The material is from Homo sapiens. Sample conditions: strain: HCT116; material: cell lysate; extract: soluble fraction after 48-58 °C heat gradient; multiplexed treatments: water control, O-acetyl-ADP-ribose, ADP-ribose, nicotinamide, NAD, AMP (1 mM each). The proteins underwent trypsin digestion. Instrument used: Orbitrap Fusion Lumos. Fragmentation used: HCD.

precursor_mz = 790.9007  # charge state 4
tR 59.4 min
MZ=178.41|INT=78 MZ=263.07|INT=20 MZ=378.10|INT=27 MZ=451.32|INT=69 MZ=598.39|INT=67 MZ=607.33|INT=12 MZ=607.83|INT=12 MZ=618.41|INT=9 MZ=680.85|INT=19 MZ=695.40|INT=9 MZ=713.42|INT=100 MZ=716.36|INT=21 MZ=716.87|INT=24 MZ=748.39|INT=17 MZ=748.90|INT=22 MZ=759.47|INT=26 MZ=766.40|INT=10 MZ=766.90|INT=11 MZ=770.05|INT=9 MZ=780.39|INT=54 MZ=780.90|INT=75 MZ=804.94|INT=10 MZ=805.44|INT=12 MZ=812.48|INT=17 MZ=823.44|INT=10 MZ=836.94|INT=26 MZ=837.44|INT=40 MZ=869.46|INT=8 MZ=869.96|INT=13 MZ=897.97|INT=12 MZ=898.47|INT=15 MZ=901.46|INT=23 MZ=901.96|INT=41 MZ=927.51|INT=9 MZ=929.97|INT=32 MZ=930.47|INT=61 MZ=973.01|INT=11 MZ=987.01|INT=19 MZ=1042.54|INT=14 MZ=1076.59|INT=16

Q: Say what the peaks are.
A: 451.32 (y1); 598.39 (y2); 713.42 (y3); 812.48 (y4); 927.51 (y5); 1042.54 (y6); 618.41 (b3); 1076.59 (b8); 607.33 (b9++); 680.85 (b10++); 716.36 (b11++); 780.39 (b12++); 836.94 (b13++); 901.46 (b14++); 929.97 (b15++); 695.40 (y3-H2O); 263.07 (internal-M[Oxidation]D); 378.10 (internal-M[Oxidation]DD); 607.83 (b9++ isotope); 716.87 (b11++ isotope); 780.90 (b12++ isotope); 837.44 (b13++ isotope); 901.96 (b14++ isotope); 930.47 (b15++ isotope)

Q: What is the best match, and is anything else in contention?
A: [TMTpro]-TVLSANADHM[Oxidation]AQIEGLM[Oxidation]DDVDFK[TMTpro] 0.99

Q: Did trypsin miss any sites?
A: It has none.